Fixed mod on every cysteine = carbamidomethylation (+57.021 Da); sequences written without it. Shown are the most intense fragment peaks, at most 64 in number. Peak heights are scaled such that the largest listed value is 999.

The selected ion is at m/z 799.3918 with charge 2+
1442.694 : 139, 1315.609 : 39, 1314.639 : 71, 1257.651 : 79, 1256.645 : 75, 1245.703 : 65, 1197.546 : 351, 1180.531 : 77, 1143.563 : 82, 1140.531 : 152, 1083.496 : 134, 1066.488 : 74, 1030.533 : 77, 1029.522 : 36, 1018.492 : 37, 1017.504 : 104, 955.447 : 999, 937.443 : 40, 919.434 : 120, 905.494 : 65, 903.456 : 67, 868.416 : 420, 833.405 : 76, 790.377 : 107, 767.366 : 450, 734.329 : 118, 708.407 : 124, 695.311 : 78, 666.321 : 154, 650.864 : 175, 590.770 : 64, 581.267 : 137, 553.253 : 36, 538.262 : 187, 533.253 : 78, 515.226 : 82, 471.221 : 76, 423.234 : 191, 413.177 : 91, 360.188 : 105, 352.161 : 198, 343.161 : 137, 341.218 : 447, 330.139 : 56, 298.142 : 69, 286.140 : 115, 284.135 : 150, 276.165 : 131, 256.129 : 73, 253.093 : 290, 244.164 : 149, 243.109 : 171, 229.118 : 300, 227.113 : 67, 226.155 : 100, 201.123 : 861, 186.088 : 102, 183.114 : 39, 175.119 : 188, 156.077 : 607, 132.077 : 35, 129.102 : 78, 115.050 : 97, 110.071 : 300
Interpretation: KPGLSSFADNPAEGAH (fairly high, 90%)
Modified residues: none
Elemental formula: C69H104N20O24
Calculated monoisotopic mass: 1596.7532 Da
Mass error: +9.9 ppm
Species: Drosophila melanogaster
Precursor neutral mass: 1596.769 Da
Labelled peaks: imm(H) 110.07, y(1) 156.08, b(2) 226.16, y(2) 227.11, y(3) 284.14, y(4) 413.18, y(6) 581.27, y(7) 695.31, precursor-H2O²⁺ 790.38, b(9) 903.46, b(10) 1017.50, b(13) 1314.64, b(15) 1442.69

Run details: Material from Drosophila melanogaster was analysed. Recorded for this sample: material: flight muscle. The proteins had been digested by trypsin. Mass spectrometer: Q Exactive HF. Fragmentation method: HCD.